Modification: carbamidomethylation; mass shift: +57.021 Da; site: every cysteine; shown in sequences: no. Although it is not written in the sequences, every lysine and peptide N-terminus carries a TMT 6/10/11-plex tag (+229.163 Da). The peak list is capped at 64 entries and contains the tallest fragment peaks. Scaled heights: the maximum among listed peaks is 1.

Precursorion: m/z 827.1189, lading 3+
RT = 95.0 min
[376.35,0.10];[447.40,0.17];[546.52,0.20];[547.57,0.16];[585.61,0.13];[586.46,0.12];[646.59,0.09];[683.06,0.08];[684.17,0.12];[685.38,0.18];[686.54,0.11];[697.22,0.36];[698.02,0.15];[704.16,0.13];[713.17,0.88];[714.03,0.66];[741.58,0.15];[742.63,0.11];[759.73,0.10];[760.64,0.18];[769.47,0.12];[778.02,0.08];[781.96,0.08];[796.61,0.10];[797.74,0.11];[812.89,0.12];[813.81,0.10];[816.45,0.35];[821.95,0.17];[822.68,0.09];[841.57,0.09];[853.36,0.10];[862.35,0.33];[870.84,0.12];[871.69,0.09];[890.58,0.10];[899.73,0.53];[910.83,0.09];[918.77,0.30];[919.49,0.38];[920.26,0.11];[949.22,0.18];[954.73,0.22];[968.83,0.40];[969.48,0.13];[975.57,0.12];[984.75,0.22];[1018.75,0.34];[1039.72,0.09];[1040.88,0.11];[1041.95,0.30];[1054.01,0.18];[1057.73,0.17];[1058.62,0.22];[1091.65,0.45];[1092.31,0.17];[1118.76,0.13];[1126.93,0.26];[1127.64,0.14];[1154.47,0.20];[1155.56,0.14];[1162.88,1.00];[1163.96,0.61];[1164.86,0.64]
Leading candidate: no reliable match
Observed mass: 2478.335 Da

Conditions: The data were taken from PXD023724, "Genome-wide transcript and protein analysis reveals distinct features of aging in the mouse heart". The sample material stems from Mus musculus. Experimental condition: strain: Diversity Outbred; material: heart; mixed in run: 10 mice of ages 6, 12 and 18 months, both sexes. Proteins were digested with trypsin. The instrument was Orbitrap Fusion, and the fragmentation method was CID. MS2 resolution: low (0.5 m/z tolerance).